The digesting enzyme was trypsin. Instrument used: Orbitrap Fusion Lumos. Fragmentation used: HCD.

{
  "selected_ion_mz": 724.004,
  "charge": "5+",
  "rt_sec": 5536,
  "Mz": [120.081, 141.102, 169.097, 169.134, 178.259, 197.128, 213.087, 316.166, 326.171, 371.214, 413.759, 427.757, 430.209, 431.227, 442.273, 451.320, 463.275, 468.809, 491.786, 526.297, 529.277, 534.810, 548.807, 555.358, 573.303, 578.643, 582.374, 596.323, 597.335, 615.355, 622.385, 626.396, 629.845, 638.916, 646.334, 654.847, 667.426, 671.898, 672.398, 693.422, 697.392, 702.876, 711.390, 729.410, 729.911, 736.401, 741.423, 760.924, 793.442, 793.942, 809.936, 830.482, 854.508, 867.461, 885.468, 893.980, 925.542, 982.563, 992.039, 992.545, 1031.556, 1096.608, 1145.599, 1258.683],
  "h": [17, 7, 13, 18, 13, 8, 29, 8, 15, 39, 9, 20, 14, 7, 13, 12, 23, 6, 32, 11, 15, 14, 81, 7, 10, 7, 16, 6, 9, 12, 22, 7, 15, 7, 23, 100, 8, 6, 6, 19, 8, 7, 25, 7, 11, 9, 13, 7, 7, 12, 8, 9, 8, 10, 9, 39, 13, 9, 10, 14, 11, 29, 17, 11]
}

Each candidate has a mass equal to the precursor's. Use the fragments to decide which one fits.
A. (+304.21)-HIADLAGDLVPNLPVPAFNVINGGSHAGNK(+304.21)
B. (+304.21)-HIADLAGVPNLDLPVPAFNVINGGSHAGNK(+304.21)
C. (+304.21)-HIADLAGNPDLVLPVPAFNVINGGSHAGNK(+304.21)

C, peptide (+304.21)-HIADLAGNPDLVLPVPAFNVINGGSHAGNK(+304.21). A count of matched b and y ions gives 26 for A, 26 for B and 31 for C.

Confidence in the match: confident
Ions assigned:
* 654.847 = b10²⁺
* 548.807 = b8²⁺
* 893.980 = y15²⁺
* 371.214 = b4²⁺
* 491.786 = b7²⁺
* 213.087 = internal PD
* 1096.608 = b8
* 711.390 = b11²⁺
* 463.275 = b6²⁺
* 646.334 = b10-NH3²⁺
* 622.385 = y3
* 427.757 = b5²⁺
* 693.422 = y4
* 169.134 = internal PV-CO
* 120.081 = F immonium
* 1145.599 = y9
* 326.171 = internal PDL
* 629.845 = y10²⁺
* 529.277 = internal PAFNV
* 430.209 = internal PAFN
* 992.545 = y17²⁺ iso1
* 925.542 = b6
* 442.273 = b1
* 169.097 = internal PA
* 741.423 = b4
* 451.320 = y1
* 1031.556 = y8
* 1258.683 = y10
* 992.039 = y17²⁺
* 573.303 = y9²⁺
* 885.468 = y15-NH3²⁺
* 982.563 = b7
* 736.401 = y12²⁺
* 597.335 = b9²⁺
* 830.482 = y5
* 854.508 = b5
* 809.936 = y13²⁺
* 316.166 = internal PAF
* 197.128 = internal PV
* 555.358 = b2
* 141.102 = internal PA-CO
* 760.924 = b12²⁺
* 626.396 = b3
* 702.876 = b11-NH3²⁺
* 596.323 = y15³⁺